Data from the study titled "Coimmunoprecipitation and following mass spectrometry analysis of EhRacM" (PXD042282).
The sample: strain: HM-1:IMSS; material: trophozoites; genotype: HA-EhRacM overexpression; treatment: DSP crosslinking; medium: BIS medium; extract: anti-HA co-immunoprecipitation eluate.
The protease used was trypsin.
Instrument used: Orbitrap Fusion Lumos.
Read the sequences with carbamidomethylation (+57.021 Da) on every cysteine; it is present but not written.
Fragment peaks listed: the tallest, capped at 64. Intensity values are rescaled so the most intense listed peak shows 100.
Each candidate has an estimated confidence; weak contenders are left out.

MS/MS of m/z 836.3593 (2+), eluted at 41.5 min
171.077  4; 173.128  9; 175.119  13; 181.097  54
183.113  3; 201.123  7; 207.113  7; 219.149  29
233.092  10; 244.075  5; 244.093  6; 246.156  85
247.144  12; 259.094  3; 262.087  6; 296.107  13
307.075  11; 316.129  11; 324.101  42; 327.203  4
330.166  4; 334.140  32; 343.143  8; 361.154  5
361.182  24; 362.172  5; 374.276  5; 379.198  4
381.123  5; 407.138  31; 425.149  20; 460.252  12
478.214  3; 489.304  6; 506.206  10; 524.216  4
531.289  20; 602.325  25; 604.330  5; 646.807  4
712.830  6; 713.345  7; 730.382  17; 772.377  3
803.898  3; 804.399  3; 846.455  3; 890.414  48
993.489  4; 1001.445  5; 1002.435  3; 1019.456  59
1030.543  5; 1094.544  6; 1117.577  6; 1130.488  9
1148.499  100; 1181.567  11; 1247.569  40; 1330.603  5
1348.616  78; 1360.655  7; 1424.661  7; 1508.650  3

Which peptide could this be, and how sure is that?
YCTVEECQAAVDAR [secure, 99%]

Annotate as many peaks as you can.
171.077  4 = ?; 173.128  9 = int(TV-CO); 175.119  13 = y1; 181.097  54 = ?
183.113  3 = int(TV-H2O); 201.123  7 = int(TV); 207.113  7 = ?; 219.149  29 = ?
233.092  10 = ?; 244.075  5 = int(CT-H2O); 244.093  6 = ?; 246.156  85 = y2
247.144  12 = ?; 259.094  3 = int(EE); 262.087  6 = int(CT); 296.107  13 = a2
307.075  11 = ?; 316.129  11 = ?; 324.101  42 = b2; 327.203  4 = ?
330.166  4 = int(TVE); 334.140  32 = ?; 343.143  8 = int(CTV-H2O); 361.154  5 = int(CTV)
361.182  24 = y3; 362.172  5 = ?; 374.276  5 = ?; 379.198  4 = ?
381.123  5 = ?; 407.138  31 = b3-H2O; 425.149  20 = b3; 460.252  12 = y4
478.214  3 = ?; 489.304  6 = ?; 506.206  10 = b4-H2O; 524.216  4 = b4
531.289  20 = y5; 602.325  25 = y6; 604.330  5 = ?; 646.807  4 = ?
712.830  6 = ?; 713.345  7 = ?; 730.382  17 = y7; 772.377  3 = ?
803.898  3 = ?; 804.399  3 = ?; 846.455  3 = ?; 890.414  48 = y8
993.489  4 = ?; 1001.445  5 = y9-H2O; 1002.435  3 = y9-NH3; 1019.456  59 = y9
1030.543  5 = ?; 1094.544  6 = ?; 1117.577  6 = ?; 1130.488  9 = y10-H2O
1148.499  100 = y10; 1181.567  11 = ?; 1247.569  40 = y11; 1330.603  5 = y12-H2O
1348.616  78 = y12; 1360.655  7 = ?; 1424.661  7 = ?; 1508.650  3 = y13